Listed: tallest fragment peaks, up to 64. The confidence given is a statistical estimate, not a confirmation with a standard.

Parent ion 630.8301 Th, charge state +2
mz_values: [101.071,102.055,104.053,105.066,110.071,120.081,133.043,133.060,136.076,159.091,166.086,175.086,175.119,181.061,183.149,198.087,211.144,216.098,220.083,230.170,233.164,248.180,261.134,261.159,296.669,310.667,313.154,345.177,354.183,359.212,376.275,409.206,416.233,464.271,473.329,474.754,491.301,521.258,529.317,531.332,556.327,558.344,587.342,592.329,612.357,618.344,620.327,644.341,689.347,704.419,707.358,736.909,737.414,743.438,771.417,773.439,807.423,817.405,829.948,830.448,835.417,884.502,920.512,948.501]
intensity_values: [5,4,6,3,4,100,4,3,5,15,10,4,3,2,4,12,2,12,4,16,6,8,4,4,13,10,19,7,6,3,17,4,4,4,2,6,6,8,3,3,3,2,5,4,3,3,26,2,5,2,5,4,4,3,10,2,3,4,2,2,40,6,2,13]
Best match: (+229.16)-M(+15.99)SGVSQLFF
Confidence: 99%
Bonds covered: 6 of 8 | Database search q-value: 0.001 | Precursor neutral mass: 1259.646 Da | Peptide ends: one end was not made by the enzyme | Residues the ladder does not order: M1-G3
Annotated peaks:
120.08 → imm. F
835.42 → b6
620.33 → b4
313.15 → y2
230.17 → cleaved tag
948.50 → b7
198.09 → internal SQ-H2O
216.10 → internal SQ
771.42 → b6-CH4SO
166.09 → y1
521.26 → b3
884.50 → b7-CH4SO
233.16 → internal LF-CO
104.05 → imm. M
101.07 → imm. Q
707.36 → b5
689.35 → b5-H2O
261.16 → internal LF
817.41 → b6-H2O
592.33 → a4
556.33 → b4-CH4SO
807.42 → a6
920.51 → a7

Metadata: This one is from Oceanidesulfovibrio marinus. Experimental condition: run type: fraction series; strain: CS1; material: cells. Proteolysis: trypsin. Spectra from Q Exactive Plus, fragmentation method HCD.